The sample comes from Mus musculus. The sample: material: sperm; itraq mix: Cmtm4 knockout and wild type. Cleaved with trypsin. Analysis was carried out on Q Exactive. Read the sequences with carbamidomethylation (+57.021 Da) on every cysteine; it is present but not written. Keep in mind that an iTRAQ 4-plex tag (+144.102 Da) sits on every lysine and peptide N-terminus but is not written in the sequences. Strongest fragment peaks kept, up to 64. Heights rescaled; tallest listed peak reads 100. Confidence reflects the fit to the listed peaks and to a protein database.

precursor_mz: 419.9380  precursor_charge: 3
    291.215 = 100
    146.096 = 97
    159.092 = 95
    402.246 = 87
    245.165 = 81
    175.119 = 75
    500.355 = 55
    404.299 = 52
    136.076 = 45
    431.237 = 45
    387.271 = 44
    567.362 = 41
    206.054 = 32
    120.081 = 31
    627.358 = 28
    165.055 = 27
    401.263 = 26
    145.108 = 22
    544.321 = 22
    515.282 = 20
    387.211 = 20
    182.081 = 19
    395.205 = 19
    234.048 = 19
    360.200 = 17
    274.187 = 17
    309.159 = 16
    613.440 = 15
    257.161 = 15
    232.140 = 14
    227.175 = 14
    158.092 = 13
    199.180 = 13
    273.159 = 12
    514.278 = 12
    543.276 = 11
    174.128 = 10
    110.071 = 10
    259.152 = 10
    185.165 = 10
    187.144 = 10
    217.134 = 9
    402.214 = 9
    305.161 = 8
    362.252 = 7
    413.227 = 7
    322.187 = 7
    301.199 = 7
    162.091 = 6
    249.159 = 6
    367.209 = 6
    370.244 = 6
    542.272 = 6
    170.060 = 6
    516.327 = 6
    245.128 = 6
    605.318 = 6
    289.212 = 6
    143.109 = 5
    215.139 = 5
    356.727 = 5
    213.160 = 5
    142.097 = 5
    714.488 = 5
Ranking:
1) NTALTIILVR [firm, 99%]
Chemical formula: C54[13C]3H104N15[15N]O15 | Calculated monoisotopic mass: 1256.7938 Da | Matched intensity: 27% | Cleavages seen: 9 of 9 | Protein match: Sodium/hydrogen exchanger 9B1 (Slc9b1, Q8C0X2) | Position in protein: 209-218 | Protein's organism: Mus musculus | Neutral mass: 1256.792 Da | Stretches of unproven order: none
Ions assigned:
175.119,y1
274.187,y2
387.271,y3
500.355,y4
613.440,y5
714.488,y6
259.152,b1
360.200,b2
431.237,b3
544.321,b4
158.092,y1-NH3
257.161,y2-NH3
370.244,y3-NH3
413.227,b3-H2O
627.358,b5-H2O
516.327,a4
145.108,cleaved tag